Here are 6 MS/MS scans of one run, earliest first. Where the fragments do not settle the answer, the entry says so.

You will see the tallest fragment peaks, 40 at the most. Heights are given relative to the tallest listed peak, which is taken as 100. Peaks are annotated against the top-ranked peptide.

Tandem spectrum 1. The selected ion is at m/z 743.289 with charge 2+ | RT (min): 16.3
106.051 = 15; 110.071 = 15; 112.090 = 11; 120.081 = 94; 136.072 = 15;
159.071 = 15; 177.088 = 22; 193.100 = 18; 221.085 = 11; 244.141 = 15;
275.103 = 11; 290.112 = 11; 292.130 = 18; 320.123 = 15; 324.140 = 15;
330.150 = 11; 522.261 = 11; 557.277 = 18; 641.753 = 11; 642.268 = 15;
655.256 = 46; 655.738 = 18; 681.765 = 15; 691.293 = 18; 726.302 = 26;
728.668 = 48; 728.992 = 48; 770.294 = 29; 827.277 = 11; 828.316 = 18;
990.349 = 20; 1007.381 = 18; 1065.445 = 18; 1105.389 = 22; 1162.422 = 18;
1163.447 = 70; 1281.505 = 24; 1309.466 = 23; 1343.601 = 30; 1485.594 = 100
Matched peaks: {"y1 +S": 106.051, "y2 +A": 177.088, "b2 +RS": 244.141, "b5 +PY(ph)A": 655.256, "b6 +D": 770.294, "b9 +GYD": 1105.389, "b10 +G": 1162.422, "b11 +F": 1309.466, "b12-H2O^2": 681.765, "a11": 1281.505, "int. DGF": 320.123, "immonium F": 120.081}
Candidate: RSPY(ph)ADGYDGFAS
Assignment confidence: 85%
Lower-ranked matches: RSPYADGY(ph)DGFAS 5%
The site of the modification is ambiguous.
Observed mass: 1484.563 Da
Residues the ladder does not order: R1-S2, P3-A5, G7-D9

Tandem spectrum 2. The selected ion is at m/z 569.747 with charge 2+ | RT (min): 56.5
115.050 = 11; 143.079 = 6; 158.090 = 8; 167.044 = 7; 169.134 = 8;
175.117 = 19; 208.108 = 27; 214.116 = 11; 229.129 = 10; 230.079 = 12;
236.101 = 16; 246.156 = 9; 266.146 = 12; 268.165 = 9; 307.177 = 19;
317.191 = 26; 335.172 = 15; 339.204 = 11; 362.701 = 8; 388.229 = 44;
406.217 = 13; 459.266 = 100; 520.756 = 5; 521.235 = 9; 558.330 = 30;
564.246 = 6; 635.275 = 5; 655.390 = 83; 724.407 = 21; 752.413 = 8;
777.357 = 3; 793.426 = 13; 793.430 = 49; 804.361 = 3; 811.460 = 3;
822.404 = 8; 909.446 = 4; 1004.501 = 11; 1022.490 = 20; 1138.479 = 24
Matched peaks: {"y1 +R": 175.117, "y2 +A": 246.156, "y3 +A": 317.191, "y4 +A": 388.229, "y5 +A": 459.266, "y6 +V": 558.330, "y7 +P": 655.390, "b2 +GG": 115.050, "b3 +D": 230.079, "y1-NH3": 158.090, "y2-NH3": 229.129, "y8-H3PO4": 724.407, "y8-H2O": 804.361, "y9-H3PO4^2": 406.217, "precursor-H3PO4^2": 520.756, "precursor": 1138.479, "int. AA": 143.079, "int. AAA": 214.116, "int. PVA": 268.165, "int. PVAA": 339.204}
Candidate: GGDSS(ph)PVAAAAR
Assignment confidence: 98%
Observed mass: 1137.479 Da
Residues the ladder does not order: S4-S5

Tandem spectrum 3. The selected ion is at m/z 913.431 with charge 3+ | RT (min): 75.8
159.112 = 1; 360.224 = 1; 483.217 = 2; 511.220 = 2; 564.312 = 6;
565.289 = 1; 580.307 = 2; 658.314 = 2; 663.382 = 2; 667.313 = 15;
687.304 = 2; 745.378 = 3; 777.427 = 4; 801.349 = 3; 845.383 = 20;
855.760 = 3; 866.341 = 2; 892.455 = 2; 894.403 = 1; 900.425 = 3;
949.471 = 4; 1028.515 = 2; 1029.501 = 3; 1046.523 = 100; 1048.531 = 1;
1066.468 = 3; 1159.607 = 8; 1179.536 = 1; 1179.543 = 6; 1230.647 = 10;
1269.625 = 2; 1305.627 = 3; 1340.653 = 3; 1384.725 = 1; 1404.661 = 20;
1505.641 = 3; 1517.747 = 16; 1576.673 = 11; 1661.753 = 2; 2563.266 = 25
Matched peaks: no assignments
Candidate: unidentified
Observed mass: 2737.271 Da

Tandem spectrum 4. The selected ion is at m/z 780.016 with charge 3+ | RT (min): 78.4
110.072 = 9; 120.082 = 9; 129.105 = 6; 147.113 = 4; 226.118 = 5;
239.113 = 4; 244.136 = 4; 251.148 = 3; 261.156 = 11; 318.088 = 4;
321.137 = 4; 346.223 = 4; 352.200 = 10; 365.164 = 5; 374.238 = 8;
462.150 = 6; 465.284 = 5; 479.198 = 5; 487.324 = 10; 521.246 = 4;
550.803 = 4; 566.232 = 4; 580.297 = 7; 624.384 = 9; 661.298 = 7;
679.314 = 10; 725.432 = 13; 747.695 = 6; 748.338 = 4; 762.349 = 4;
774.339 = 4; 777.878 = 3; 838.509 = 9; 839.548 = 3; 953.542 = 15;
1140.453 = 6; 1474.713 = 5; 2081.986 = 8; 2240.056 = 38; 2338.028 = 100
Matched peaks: {"y1 +K": 147.113, "y2 +N": 261.156, "y3 +L": 374.238, "y4 +L": 487.324, "y5 +H": 624.384, "y6 +T": 725.432, "y7 +L": 838.509, "y8 +D": 953.542, "y9^2 +F": 550.803, "y13": 1474.713, "y19-H3PO4": 2081.986, "b4-H3PO4": 365.164, "b5-H3PO4": 479.198, "b6-H3PO4": 566.232, "b7-H3PO4": 679.314, "b12-H3PO4": 1140.453, "precursor-NH3^3": 774.339, "precursor": 2338.028, "int. LTH": 352.200, "int. LTHL": 465.284, "immonium H": 110.072, "immonium F": 120.082}
Candidate: SAS(ph)HNSLSGSDDFDLTHLLNK
Assignment confidence: 55%
Lower-ranked matches: S(ph)ASHNSLSGSDDFDLTHLLNK 35%; SASHNS(ph)LSGSDDFDLTHLLNK 5%
The site of the modification is ambiguous.
Observed mass: 2337.026 Da

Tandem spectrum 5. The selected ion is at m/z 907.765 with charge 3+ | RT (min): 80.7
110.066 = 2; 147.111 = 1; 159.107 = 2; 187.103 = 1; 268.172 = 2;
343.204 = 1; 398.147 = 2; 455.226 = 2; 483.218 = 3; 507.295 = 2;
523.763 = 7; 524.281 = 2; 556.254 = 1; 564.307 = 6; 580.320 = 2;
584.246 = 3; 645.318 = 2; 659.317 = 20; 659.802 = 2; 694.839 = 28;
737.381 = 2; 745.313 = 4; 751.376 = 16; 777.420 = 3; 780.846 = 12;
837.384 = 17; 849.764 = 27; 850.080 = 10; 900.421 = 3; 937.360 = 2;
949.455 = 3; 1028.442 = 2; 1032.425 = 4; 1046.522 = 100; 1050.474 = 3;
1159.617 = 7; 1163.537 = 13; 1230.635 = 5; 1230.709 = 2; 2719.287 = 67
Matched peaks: {"y1 +K": 147.111, "y10": 1159.617, "y11 +A": 1230.635, "b6": 659.317, "b13^2": 745.313, "b14^2 +A": 780.846, "precursor": 2719.287}
Candidate: AKQMAESFNM(ox)STFANREDLLGQSK with an M+2 precursor
Assignment confidence: 30%
Observed mass: 2720.273 Da (M+2 peak)

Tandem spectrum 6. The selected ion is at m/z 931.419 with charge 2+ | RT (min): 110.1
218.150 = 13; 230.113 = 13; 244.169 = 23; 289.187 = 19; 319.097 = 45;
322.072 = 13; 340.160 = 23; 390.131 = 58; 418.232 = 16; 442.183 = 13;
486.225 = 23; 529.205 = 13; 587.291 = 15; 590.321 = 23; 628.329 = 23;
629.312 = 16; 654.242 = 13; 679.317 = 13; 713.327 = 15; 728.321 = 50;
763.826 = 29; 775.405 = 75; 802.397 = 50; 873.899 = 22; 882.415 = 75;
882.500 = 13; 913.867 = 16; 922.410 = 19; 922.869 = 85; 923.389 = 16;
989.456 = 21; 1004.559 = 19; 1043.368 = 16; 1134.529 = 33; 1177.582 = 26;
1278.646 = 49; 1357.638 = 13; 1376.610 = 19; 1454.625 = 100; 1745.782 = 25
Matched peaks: {"y2 +AK": 218.150, "y3 +A": 289.187, "y4 +E": 418.232, "y6 +TA": 590.321, "y8 +GQ": 775.405, "y13": 1376.610, "b3 +GTA": 230.113, "b5 +QQ": 486.225, "y12-H3PO4": 1177.582, "y13-H3PO4": 1278.646, "b4-H2O": 340.160, "b8-H3PO4": 713.327, "b10-H3PO4": 989.456, "precursor-H3PO4^2": 882.415, "precursor-H2O^2": 922.410}
Candidate: GTAQQTGS(ph)YIGQTAEAAK
Assignment confidence: 95%
Observed mass: 1860.823 Da
Residues the ladder does not order: G1-A3, T6-I10, G11-Q12, T13-A14, A17-K18

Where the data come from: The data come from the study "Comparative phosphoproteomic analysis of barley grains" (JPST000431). Experimental condition: organism: Hordeum vulgare; material: seed embryo; extract: phosphopeptide enrichment (HAMMOC). Digestion of the proteins employed trypsin. Instrument of acquisition: TripleTOF 5600.